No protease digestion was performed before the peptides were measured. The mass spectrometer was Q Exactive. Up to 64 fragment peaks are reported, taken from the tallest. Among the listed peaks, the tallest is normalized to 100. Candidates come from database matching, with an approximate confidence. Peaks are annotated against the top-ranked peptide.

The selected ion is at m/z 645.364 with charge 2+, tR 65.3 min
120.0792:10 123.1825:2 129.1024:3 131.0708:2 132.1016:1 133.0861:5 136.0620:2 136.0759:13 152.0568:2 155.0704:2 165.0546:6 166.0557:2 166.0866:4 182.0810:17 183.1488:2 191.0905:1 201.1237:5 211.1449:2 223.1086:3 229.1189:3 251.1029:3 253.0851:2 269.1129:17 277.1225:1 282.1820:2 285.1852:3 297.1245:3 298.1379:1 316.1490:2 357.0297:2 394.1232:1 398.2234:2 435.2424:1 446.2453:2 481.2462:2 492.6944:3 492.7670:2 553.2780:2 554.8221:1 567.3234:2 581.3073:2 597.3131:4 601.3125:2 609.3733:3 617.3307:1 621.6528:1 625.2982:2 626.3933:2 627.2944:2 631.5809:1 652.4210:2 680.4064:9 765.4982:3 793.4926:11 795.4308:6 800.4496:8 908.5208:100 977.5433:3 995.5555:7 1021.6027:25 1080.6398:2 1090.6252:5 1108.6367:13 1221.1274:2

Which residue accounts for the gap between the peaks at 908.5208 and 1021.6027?
The spacing comes out at 113.0819. That corresponds to leucine or isoleucine (L/I), residue mass 113.0841.

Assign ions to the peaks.
mz,ion
182.08,y1 +Y
269.11,y2 +S
211.14,b2 +LP
609.37,b5 +RLE
680.41,b6 +A
793.49,b7 +L
908.52,b8 +D
1021.60,b9 +L
1108.64,b10 +S
554.82,b10++
251.10,y2-H2O
446.25,b8-NH3++
1090.63,b10-H2O
183.15,a2
765.50,a7
1080.64,a10
201.12,int(LS)
229.12,int(LD)
298.14,int(DLS-H2O)
316.15,int(DLS)
567.32,int(PRLEA)
136.08,imm(Y)

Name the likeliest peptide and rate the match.
LPRLEALDLSY (very high)